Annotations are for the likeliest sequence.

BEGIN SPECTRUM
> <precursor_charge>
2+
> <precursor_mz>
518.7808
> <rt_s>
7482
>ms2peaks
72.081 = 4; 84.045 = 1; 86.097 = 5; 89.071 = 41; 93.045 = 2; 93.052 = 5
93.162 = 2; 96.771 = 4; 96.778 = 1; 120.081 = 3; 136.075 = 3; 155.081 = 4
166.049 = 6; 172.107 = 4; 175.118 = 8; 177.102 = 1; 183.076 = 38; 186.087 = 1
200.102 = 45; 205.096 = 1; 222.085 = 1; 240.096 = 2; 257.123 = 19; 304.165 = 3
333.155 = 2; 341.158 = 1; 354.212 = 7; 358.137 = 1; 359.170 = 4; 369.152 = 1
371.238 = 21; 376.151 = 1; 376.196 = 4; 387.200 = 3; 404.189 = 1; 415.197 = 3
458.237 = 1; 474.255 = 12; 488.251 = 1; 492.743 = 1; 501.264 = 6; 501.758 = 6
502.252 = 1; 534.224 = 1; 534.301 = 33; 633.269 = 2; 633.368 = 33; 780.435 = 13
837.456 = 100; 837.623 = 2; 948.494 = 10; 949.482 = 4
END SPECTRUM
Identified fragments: y1 (175.118); y3 (371.238); y4 (534.301); y5 (633.368); y6 (780.435); y7 (837.456); b2 (200.102); b3 (257.123); b4 (404.189); y3-NH3 (354.212); y8-NH3 (948.494); b2-NH3 (183.076); b3-NH3 (240.096); a2 (172.107); a4 (376.196); GF-CO internal (177.102); QG internal (186.087); GF internal (205.096); GFV internal (304.165); QGF internal (333.155); immonium V (72.081); immonium Q-NH3 (84.045); immonium F (120.081); immonium Y (136.075)
Leading candidate: AQGFVYPVR - 0.99
Chemical formula: C49H73N13O12; Monoisotopic mass: 1035.5502 Da; Mass error: -3.0 ppm; Bond coverage: 6 of 8; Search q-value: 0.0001; Precursor neutral mass: 1035.547 Da; Residues whose order the peaks leave open: A1-Q2, P7-V8

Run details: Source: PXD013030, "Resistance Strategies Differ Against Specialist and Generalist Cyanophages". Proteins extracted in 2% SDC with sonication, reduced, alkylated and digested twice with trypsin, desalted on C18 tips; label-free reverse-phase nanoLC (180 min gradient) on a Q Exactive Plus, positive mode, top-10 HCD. Sample conditions: organism: Synechococcus; treatment: cyanophage infection. enzyme=trypsin. Tandem mass spectra were obtained by HCD.